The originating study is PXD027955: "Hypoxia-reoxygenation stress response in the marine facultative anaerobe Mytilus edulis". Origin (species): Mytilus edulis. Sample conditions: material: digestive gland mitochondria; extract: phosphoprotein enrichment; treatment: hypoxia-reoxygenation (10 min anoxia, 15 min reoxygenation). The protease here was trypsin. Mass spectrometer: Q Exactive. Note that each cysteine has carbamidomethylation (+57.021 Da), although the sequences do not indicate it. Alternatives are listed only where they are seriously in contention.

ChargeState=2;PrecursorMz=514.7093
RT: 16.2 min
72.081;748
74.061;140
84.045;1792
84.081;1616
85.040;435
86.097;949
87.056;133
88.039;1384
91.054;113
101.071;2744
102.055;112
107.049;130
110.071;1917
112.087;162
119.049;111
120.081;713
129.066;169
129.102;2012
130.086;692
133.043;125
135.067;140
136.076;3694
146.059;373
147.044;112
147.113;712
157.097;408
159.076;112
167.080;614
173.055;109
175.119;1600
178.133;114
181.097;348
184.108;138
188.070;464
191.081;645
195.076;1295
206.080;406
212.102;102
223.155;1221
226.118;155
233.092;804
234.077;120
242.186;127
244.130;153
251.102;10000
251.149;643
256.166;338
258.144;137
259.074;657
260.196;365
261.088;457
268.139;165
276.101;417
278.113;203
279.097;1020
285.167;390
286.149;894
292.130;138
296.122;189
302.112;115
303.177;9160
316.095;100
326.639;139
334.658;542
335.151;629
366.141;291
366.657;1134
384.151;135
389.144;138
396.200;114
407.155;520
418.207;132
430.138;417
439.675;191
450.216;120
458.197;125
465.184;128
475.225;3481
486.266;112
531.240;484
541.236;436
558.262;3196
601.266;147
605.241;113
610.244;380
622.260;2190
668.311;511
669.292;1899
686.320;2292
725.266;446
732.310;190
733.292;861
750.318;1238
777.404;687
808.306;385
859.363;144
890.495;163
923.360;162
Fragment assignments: 84.045 = immonium Q-NH3, 88.039 = a1, 101.071 = immonium Q, 112.087 = immonium R-NH3, 136.076 = immonium Y, 173.055 = internal GD, 175.119 = y1, 251.102 = a2, 261.088 = b2-H2O, 276.101 = internal QM(+15.99), 279.097 = b2, 285.167 = y2-H2O, 286.149 = y2-NH3, 292.130 = internal YQ, 303.177 = y2, 366.657 = y6-H2O++, 389.144 = b3-H2O, 407.155 = b3, 418.207 = y3, 458.197 = y4-NH3, 475.225 = y4, 558.262 = y5-CH4SO, 622.260 = y5, 686.320 = y6-CH4SO, 732.310 = y6-H2O, 733.292 = y6-NH3, 750.318 = y6
First choice: DYQM(+15.99)GDQR (confidence 99%)
Share of listed intensity explained: 62%
Backbone bonds with an ion: 6 of 7
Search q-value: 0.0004
Measured neutral mass: 1027.404 Da
Stretches of unproven order: D1-Y2